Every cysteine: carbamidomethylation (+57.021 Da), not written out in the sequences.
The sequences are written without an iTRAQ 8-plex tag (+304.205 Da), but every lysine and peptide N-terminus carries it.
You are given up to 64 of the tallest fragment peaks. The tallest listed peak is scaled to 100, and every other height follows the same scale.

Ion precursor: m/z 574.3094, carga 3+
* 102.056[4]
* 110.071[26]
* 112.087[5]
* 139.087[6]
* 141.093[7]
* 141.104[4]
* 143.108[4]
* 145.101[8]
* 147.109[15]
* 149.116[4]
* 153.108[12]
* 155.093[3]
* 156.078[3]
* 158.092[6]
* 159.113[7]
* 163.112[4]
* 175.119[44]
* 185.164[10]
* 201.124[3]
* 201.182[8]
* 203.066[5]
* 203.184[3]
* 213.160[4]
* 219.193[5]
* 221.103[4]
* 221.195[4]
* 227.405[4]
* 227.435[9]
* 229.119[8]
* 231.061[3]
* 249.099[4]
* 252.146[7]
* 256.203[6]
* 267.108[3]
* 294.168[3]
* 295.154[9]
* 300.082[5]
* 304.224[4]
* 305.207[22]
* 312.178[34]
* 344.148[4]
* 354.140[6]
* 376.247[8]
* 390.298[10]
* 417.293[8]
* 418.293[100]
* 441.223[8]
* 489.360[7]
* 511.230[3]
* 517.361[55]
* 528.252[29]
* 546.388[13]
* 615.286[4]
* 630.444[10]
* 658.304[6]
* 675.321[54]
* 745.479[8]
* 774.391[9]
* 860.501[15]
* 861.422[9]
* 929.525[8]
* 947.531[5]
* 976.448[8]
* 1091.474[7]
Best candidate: IVLDN[+0.9840]SVFSEHR (99%)
Monoisotopic mass: 1719.9099 Da | Explained intensity: 72% | Bond coverage: 11 of 11 | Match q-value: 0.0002 | Stretches of unproven order: none
Peaks accounted for:
* 102.056 = E immonium
* 110.071 = H immonium
* 112.087 = R-NH3 immonium
* 158.092 = y1-NH3
* 175.119 = y1
* 185.164 = VL-CO internal
* 201.124 = LD-CO internal
* 203.066 = N[+0.9840]S internal
* 213.160 = VL internal
* 229.119 = LD internal
* 231.061 = DN[+0.9840] internal
* 249.099 = EH-H2O internal
* 267.108 = EH internal
* 294.168 = y2-H2O
* 295.154 = y2-NH3
* 312.178 = y2
* 344.148 = LDN[+0.9840] internal
* 354.140 = SEH internal
* 390.298 = a1
* 418.293 = b1
* 441.223 = y3
* 511.230 = y4-NH3
* 517.361 = b2
* 528.252 = y4
* 630.444 = b3
* 675.321 = y5
* 745.479 = b4
* 774.391 = y6
* 860.501 = b5
* 861.422 = y7
* 929.525 = b6-H2O
* 947.531 = b6
* 976.448 = y8
* 1091.474 = y9

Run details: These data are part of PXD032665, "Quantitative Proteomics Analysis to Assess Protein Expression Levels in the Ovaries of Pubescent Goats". Sample species: Capra hircus. The sample: strain: Anhui white goat; material: ovary; itraq mix: prepubertal and pubertal ovaries. Proteins were cut into peptides with trypsin. The instrument was Q Exactive HF.